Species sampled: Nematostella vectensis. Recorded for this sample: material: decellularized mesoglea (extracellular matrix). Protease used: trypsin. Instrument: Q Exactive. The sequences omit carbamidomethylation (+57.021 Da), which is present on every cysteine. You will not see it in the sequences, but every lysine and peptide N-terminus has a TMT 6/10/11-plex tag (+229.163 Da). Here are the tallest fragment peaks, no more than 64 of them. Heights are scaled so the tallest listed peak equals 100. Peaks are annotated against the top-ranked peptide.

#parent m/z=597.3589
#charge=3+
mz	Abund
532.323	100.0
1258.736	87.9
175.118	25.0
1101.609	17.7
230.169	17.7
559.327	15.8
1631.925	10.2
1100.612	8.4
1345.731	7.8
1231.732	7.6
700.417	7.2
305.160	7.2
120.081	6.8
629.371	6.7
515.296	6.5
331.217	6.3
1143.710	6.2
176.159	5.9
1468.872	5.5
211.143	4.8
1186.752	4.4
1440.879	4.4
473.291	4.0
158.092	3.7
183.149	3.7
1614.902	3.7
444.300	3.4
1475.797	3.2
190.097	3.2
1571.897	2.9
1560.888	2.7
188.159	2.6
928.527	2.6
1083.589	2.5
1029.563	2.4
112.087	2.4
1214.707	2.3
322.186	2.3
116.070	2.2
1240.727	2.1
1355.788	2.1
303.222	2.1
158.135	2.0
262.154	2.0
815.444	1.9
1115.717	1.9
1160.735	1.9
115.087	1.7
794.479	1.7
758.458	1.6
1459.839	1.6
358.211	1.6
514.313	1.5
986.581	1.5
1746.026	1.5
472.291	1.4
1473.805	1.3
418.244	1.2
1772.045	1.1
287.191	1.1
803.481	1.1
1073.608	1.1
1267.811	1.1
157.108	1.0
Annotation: 175.12 = y1 +R, 322.19 = y2 +F, 532.32 = y4 +PL, 1231.73 = y8, 1459.84 = y10 +LD, 331.22 = b1 +T, 444.30 = b2 +L, 559.33 = b3 +D, 1143.71 = b6 +NIK, 1258.74 = b7 +D, 1355.79 = b8 +P, 1468.87 = b9 +L, 157.11 = y1-H2O, 158.09 = y1-NH3, 305.16 = y2-NH3, 418.24 = y3-NH3, 514.31 = y4-H2O, 515.30 = y4-NH3, 1214.71 = y8-NH3, 1240.73 = b7-H2O, 303.22 = a1, 1115.72 = a6, 1440.88 = a9, 183.15 = int PL-CO, 211.14 = int PL, 358.21 = int PLF, 473.29 = int KD, 700.42 = int DNIK, 112.09 = imm R-NH3, 120.08 = imm F, 230.17 = whole tag
Ranking: {"TLDNIKDPLFR": "99%"}
Elemental formula: C76[13C]8H138N18[15N]2O22
Precursor mass error: +2.5 ppm
Cleavages seen: 8 of 10
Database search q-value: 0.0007
Neutral mass: 1789.055 Da